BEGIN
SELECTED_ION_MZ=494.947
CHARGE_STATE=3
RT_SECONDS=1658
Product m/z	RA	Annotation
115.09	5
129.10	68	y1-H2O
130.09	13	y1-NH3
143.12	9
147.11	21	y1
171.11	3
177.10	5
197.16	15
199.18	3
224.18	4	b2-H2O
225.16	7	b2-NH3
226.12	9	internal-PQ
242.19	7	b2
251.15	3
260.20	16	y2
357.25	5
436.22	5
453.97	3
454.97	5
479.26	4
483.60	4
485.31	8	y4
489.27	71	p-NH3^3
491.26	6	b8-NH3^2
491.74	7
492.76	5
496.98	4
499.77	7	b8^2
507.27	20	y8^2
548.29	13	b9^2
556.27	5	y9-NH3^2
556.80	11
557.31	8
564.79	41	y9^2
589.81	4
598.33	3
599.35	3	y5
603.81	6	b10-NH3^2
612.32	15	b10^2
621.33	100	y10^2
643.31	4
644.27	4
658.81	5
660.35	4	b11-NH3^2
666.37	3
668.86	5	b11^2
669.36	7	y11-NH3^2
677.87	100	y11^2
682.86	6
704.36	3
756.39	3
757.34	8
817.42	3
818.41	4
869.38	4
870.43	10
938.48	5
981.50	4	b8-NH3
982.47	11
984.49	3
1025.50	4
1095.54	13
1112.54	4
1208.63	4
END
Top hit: KLLDREENPQLK (near certain)
Calculated monoisotopic mass: 1481.8202 Da | Intensity explained: 72% | Bond coverage: 9 of 11

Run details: Organism of origin: Homo sapiens. The proteins were cleaved with trypsin. Acquired with HCD fragmentation.